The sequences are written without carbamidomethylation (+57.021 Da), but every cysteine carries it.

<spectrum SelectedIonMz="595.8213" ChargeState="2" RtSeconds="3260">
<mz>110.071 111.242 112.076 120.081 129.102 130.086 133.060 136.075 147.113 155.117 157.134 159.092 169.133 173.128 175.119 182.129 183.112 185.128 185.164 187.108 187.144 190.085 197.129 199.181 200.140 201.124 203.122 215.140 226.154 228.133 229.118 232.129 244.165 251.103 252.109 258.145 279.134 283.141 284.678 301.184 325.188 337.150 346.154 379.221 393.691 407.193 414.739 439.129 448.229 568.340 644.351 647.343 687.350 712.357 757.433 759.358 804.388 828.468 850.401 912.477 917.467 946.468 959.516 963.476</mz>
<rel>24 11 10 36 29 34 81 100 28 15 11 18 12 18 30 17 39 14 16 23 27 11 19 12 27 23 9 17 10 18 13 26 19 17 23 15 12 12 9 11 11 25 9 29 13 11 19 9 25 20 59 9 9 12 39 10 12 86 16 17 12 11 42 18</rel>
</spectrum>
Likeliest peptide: NHPVPVIAMVN
Estimated probability: 99%
Mods: none | Chemical formula: C53H87N15O14S | Mass error: +0.2 ppm | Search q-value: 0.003
Ions assigned:
110.071  imm(H)
133.060  y1
232.129  y2
252.109  b2
379.221  b7²⁺
414.739  b8²⁺
448.229  b4
644.351  b6
757.433  b7
828.468  b8
959.516  b9

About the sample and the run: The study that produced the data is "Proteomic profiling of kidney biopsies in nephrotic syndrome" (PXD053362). Biological source: Homo sapiens. The sample: material: laser-microdissected kidney biopsy tissue (FFPE); clinical group: idiopathic nephrotic syndrome. The proteins were cleaved with trypsin. The instrument was Orbitrap Exploris 480, and the fragmentation method was HCD.